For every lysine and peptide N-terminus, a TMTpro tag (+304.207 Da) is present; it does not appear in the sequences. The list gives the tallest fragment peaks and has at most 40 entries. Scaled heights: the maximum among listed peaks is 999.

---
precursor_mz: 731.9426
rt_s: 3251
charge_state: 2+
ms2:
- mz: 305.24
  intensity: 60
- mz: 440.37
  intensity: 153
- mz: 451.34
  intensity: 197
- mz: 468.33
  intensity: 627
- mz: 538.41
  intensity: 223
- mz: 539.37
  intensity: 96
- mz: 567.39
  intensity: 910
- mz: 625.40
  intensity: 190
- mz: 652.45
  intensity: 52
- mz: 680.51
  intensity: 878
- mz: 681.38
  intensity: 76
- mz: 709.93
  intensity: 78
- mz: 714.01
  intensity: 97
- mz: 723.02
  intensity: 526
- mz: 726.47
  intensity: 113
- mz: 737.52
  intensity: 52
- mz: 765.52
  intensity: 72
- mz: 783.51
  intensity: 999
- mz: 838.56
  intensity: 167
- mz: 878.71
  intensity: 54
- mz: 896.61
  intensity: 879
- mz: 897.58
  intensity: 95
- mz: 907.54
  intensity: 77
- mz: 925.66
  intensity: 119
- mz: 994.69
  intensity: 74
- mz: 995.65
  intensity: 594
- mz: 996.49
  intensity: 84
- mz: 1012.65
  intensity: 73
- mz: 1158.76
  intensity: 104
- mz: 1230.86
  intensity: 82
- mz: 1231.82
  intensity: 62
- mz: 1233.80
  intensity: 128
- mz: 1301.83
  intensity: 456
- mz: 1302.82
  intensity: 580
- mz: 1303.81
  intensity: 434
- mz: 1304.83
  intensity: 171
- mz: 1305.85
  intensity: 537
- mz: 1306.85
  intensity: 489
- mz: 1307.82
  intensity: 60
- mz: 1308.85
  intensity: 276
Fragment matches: y1 = 451.34, y2 = 538.41, y3 = 625.40, y4 = 726.47, y5 = 783.51, y6 = 896.61, y7 = 995.65, b1 = 468.33, b2 = 567.39, b3 = 680.51, b4 = 737.52, b5 = 838.56, b6 = 925.66, b7 = 1012.65, y5-H2O = 765.52, y6-H2O = 878.71, b6-H2O = 907.54, b7-H2O = 994.69, a1 = 440.37, a3 = 652.45, precursor-H2O^2 = 723.02, b3+i = 681.38, y6+i = 897.58, y7+i = 996.49
Rank 1: YVIGTSSK
Confidence in the match: 99%
Formula: C54[13C]14H113N11[15N]4O19
Error: +1.2 ppm
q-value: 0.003
Protein: Large ribosomal subunit protein eL6 (RpL6, Q9V9W3)
Protein positions: 163-170
Species: Drosophila melanogaster
Neutral mass: 1461.871 Da
Residues the ladder does not order: none

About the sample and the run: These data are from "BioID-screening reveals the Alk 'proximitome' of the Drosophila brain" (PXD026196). Biological source: Drosophila melanogaster. The sample: material: larval brain; extract: streptavidin pull-down of biotinylated proteins. Digestion: trypsin. Spectra were recorded on Orbitrap Fusion Lumos using CID fragmentation. Low-resolution MS/MS; allow 0.5 m/z on fragment masses.